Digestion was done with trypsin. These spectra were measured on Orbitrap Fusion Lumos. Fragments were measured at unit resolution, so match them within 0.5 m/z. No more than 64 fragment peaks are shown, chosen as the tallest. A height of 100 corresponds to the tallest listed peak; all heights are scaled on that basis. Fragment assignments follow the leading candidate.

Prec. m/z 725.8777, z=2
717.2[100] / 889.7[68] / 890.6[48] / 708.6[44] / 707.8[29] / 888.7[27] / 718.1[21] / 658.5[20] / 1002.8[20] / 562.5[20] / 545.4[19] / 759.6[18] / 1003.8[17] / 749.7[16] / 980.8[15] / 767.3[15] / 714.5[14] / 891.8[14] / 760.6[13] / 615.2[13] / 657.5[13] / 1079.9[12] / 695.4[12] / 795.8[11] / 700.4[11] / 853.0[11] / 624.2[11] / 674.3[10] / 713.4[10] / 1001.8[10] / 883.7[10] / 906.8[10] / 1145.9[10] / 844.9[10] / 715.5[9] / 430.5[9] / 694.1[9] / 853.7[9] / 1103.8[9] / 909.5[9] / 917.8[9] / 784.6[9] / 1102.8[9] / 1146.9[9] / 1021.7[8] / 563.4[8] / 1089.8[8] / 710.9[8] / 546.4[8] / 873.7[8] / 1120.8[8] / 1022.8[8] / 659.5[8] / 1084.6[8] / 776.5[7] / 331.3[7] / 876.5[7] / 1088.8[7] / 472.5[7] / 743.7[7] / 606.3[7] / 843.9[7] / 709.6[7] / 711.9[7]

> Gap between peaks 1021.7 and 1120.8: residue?
The gap equals 99.1 and corresponds to valine (V), which has a residue mass of 99.1.

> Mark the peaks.
331.3 y3, 430.5 y4, 545.4 y5 or b6-18, 624.2 y12^2+, 658.5 y6, 659.5 y6 iso1, 717.2 p-18^2+, 759.6 y7, 888.7 y8 or b9-18, 1001.8 y9, 1021.7 b10, 1088.8 y10, 1102.8 b11-18, 1120.8 b11, 1145.9 y11, 1146.9 y11 iso1

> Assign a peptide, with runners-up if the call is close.
FGTGSLETLDVSPK
Reliability: near certain

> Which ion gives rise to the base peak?
The ion at m/z 717.2 is p-18^2+, corresponding to the whole peptide after loss of water.